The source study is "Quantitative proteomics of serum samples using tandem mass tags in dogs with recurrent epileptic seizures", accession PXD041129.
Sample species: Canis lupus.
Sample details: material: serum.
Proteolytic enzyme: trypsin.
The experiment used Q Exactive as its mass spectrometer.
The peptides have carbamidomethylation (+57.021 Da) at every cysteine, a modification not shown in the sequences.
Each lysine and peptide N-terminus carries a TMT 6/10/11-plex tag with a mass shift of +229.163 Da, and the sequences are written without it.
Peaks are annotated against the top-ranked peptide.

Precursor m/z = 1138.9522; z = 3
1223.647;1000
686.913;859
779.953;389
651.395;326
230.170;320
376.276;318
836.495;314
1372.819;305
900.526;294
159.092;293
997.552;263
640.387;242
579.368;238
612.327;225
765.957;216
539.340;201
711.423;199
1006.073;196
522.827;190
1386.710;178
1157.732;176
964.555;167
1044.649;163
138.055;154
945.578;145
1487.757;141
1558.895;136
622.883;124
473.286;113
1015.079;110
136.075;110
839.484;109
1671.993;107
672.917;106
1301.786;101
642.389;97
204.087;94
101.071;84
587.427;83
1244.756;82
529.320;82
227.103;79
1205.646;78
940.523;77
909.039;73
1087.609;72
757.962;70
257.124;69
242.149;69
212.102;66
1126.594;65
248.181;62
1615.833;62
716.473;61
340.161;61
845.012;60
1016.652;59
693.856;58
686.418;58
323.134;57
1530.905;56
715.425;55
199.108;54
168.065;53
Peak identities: imm. Q 101.071; imm. Y 136.075; imm. W 159.092; int PE-CO 199.108; int PE 227.103; whole tag 230.170; int LQ 242.149; int QQ 257.124; y1 376.276; b5^2 522.827; y2 539.340; b6^2 579.368; b1 587.427; y9^2 612.327; b7^2 622.883; y3 640.387; b8-H2O^2 642.389; b8^2 651.395; b9^2 686.913; y10^2 693.856; y4 711.423; b2 716.473; b10^2 779.953; b11^2 836.495; y5 839.484; b12^2 900.526; y6 940.523; b4 945.578; b13^2 964.555; y7 997.552; b14-H2O^2 1006.073; b14^2 1015.079; a5 1016.652; b5 1044.649; b15-H2O^2 1087.609; y8 1126.594; b6 1157.732; y9-H2O 1205.646; y9 1223.647; b7 1244.756; b8 1301.786; b9 1372.819; y10 1386.710; y11 1487.757; a10 1530.905; b10 1558.895; b11 1671.993
Plausible peptides:
1. KETQVLSGAWLQQTYPEGTQATYK (99%)
PTMs: only the fixed ones | Error: -2.7 ppm | From protein: Complement factor H (CFH, A0A8C0S2A6) | Precursor neutral mass: 3413.835 Da